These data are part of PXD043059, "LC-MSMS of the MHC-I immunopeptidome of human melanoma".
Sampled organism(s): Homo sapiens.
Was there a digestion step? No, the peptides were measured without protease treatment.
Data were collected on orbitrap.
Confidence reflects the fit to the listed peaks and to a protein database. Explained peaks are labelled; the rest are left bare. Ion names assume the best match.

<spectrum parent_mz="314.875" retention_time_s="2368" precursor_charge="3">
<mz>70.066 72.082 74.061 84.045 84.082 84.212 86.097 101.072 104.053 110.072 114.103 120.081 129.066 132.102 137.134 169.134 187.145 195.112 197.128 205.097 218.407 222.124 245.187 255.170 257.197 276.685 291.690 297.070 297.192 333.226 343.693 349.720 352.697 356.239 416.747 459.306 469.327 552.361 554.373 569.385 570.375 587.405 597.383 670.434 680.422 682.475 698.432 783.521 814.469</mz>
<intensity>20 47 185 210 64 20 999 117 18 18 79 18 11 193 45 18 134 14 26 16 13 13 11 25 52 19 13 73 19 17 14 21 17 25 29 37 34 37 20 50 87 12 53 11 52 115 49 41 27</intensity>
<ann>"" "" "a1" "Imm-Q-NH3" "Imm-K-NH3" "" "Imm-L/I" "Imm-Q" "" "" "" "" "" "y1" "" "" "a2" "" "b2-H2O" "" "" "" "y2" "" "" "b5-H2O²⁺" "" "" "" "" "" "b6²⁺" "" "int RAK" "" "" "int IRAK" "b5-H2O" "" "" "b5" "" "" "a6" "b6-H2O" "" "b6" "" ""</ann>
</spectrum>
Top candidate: TIRAKQIL
Reliability: strong, 85%
Also possible: RKLATQLL, very weak, 5%
Molecular formula: C42H79N13O11
Monoisotopic mass: 941.6022 Da
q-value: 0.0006
Neutral mass: 941.603 Da
Order taken from the database: T1-K5